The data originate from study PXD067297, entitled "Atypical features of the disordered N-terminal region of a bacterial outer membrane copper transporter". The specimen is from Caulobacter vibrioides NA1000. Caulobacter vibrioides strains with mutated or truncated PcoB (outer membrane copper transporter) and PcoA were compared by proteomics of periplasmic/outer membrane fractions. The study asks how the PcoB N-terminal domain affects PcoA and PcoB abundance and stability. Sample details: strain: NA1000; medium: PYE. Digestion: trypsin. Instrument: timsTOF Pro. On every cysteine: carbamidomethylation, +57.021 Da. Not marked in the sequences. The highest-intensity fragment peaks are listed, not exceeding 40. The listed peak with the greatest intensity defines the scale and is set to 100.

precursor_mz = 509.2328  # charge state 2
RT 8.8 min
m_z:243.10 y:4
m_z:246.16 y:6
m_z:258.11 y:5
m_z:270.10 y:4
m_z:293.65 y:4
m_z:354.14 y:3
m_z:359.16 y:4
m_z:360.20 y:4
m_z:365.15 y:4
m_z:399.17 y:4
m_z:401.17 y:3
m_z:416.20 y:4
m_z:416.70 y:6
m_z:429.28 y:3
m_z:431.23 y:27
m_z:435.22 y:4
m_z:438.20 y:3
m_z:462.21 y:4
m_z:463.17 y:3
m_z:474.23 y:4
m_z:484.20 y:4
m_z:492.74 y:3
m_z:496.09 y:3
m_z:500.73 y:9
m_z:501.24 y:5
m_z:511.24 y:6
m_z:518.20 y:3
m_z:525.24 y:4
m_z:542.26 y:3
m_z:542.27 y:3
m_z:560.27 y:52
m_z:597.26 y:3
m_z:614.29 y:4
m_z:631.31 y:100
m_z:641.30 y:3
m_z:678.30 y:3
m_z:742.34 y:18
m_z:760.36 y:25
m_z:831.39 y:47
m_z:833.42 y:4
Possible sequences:
#1 GEAEAEANAR - 99%
Modified residues: none; Elemental formula: C39H64N14O18; Monoisotopic mass: 1016.4523 Da; Precursor mass error: -1.2 ppm; Intensity explained: 73%; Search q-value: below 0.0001; Protein match: Para-aminobenzoate synthetase component I (CCNA_03048, A0A0H3CAL9); Organism: Caulobacter vibrioides; Order not fixed by the main ion series: G1-E2, A9-R10
Fragment ions: 246.16 (y2) | 258.11 (b3) | 360.20 (y3) | 401.17 (internal-EAEA) | 416.20 (y8(2+)) | 431.23 (y4) | 542.27 (y5-H2O) | 560.27 (y5) | 614.29 (y6-NH3) | 631.31 (y6) | 742.34 (y7-H2O) | 760.36 (y7) | 831.39 (y8)